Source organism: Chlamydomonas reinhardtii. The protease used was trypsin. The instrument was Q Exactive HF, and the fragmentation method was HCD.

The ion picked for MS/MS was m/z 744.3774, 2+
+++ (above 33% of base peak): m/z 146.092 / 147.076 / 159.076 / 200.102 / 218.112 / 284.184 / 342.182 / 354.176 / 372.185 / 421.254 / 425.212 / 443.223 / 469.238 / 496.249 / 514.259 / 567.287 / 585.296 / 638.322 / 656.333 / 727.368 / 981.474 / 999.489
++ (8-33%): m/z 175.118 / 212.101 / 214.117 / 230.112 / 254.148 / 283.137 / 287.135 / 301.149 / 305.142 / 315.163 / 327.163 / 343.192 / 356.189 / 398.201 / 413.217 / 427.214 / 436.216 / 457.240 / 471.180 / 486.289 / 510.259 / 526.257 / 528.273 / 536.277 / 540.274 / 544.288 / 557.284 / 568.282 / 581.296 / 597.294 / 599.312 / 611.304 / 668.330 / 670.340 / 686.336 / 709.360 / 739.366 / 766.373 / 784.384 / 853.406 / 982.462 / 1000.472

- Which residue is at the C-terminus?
  Glutamine, written Q.

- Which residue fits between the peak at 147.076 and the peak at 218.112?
  With a residue mass of 71.037, alanine (A) matches the gap of 71.036.

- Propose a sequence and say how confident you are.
  AAATGAAAAAGSQLASAQ (firm, 99%)

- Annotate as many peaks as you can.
  147.08: y1
159.08: internal-TG
200.10: y2-18
212.10: internal-ATG-18
214.12: b3
218.11: y2
230.11: internal-ATG
287.14: y3-18
301.15: internal-AATG
305.14: y3
315.16: b4
354.18: b5-18
372.19: b5
425.21: b6-18
443.22: b6
496.25: b7-18
514.26: b7
567.29: b8-18
585.30: b8
599.31: y6-18
638.32: b9-18
656.33: b9
686.34: y7-18
709.36: b10-18
727.37: b10
766.37: b11-18
784.38: b11
853.41: b12-18
981.47: b13-18
982.46: b13-17
999.49: b13

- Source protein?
  Uncharacterized protein (CHLRE_06g263250v5, A0A2K3DMT2), residues 156 to 173.

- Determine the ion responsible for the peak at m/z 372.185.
  m/z 372.185 is due to b5, that is, the first 5 residues (AAATG), charge 1+.

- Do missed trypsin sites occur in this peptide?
  There are none.